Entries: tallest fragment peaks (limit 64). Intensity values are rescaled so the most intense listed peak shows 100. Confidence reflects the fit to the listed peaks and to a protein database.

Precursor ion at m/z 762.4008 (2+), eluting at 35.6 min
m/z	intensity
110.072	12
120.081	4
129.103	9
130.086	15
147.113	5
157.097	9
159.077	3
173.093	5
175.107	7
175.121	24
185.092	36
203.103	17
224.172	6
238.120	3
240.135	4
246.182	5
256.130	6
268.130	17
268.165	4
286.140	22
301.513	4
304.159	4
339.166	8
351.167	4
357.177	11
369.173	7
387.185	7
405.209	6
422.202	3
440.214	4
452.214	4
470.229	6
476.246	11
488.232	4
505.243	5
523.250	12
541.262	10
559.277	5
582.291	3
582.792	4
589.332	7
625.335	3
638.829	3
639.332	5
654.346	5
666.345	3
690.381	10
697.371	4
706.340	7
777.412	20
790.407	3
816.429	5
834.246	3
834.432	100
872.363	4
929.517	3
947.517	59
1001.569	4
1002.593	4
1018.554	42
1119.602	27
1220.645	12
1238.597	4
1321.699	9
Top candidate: TTTTTALGSTLATER
ID confidence: secure, 99%
PTMs: none; Calculated mass: 1522.7839 Da; Matched intensity: 63%; Cleavages seen: 10 of 14; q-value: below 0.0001
Fragment annotation: {"175.121": "y1", "304.159": "y2", "405.209": "y3", "476.246": "y4", "589.332": "y5", "777.412": "y7", "947.517": "y9", "1018.554": "y10", "1321.699": "y13", "203.103": "b2", "834.432": "b9", "1119.602": "b12", "1220.645": "b13", "816.429": "y8-H2O", "929.517": "y9-H2O", "185.092": "b2-H2O", "286.140": "b3-H2O", "387.185": "b4-H2O", "488.232": "b5-H2O", "559.277": "b6-H2O", "175.107": "a2", "173.093": "internal TA"}

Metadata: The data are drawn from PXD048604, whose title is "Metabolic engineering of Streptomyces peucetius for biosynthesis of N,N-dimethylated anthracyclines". The material is from Streptomyces peucetius subsp. caesius. The digest was prepared with trypsin. The spectra come from Q Exactive HF, and fragmentation was by HCD.